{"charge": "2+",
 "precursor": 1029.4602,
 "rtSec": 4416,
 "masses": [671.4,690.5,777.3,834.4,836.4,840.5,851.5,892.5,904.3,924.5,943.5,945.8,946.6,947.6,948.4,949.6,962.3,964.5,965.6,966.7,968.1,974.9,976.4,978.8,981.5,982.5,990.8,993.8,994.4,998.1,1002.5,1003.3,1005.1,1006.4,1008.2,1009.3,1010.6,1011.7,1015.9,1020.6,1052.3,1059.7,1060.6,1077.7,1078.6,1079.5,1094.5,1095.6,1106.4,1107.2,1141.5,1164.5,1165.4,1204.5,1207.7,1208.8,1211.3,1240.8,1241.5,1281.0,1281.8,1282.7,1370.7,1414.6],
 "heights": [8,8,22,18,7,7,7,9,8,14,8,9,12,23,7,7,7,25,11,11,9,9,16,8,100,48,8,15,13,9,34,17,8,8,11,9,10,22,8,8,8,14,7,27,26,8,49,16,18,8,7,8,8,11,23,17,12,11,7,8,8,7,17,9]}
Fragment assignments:
- 777.3: y6
- 851.5: b6
- 924.5: y7
- 964.5: b7
- 965.6: b7 13C
- 981.5: y8
- 982.5: y8 13C
- 1020.6: parent-H2O++
- 1094.5: y9
- 1095.6: y9 13C
- 1207.7: y10
- 1208.8: y10 13C
- 1370.7: y11
Top hit: QEDWEYIIGFC[+57.0215]DQINK 90%
PTMs: carbamidomethylation on C11
Precursor mass error: -6.9 ppm
Share of listed intensity explained: 38%
Bonds covered: 6 of 15
From protein: ADP-ribosylation factor-binding protein GGA3 (Gga3, Q8BMI3)
Taxon: Mus musculus
Measured neutral mass: 2056.906 Da

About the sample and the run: Sample organism: Mus musculus. Part of a tissue atlas of mouse protein expression and phosphorylation across nine tissues. These runs hold brain protein expression profiled by GeLC-MS, with 12 gel slices, and testis phosphoproteome profiled by SCX fractionation and IMAC enrichment, with 12 fractions each injected twice. Sample conditions: run type: fraction series; material: brain; extract: whole proteome, in-gel tryptic digest; fraction: 6. Cleaved with trypsin. Instrument: LTQ Orbitrap; fragmentation: CID. MS2 resolution: low (0.5 m/z tolerance).